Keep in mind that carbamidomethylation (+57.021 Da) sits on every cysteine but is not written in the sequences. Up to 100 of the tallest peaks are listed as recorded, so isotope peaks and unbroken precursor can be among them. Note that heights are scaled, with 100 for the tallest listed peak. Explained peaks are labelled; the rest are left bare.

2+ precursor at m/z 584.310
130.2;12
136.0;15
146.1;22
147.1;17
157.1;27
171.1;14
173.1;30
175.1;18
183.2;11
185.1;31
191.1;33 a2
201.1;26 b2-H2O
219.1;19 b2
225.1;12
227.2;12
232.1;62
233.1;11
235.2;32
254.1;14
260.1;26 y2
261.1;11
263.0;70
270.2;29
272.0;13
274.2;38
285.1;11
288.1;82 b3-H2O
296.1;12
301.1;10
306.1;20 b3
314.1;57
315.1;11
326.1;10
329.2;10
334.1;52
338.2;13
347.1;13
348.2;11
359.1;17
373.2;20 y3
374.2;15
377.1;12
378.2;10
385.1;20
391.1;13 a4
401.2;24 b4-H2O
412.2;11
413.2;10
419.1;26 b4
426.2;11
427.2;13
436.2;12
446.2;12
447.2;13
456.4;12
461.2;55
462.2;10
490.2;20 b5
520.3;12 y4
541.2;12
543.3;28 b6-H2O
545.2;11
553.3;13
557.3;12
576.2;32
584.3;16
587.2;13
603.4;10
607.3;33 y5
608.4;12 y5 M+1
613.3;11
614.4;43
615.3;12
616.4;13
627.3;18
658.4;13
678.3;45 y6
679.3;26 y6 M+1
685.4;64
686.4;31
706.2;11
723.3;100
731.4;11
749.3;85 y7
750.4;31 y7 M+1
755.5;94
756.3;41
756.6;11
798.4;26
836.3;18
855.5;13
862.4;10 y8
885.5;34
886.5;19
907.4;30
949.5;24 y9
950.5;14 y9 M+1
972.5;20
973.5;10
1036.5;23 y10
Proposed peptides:
1. MSSLAASM[Oxidation]ILK, probability 0.99
Mods: oxidation on M8; Molecular formula: C49H90N12O16S2; Calculated mass: 1166.6039 Da; Matched intensity: 28%; Bond coverage: 9 of 10; Protein match: Methylenetetrahydrofolate reductase (Tery_4692, Q10VR8); Location: 56-66; Stretches of unproven order: L10-K11

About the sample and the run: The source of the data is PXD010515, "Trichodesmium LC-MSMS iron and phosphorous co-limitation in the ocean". Derived from Trichodesmium erythraeum IMS101. The sample: strain: IMS101. Proteolytic enzyme: trypsin. Data acquired on Orbitrap Fusion. Expect fragment mass errors of up to 0.5 m/z.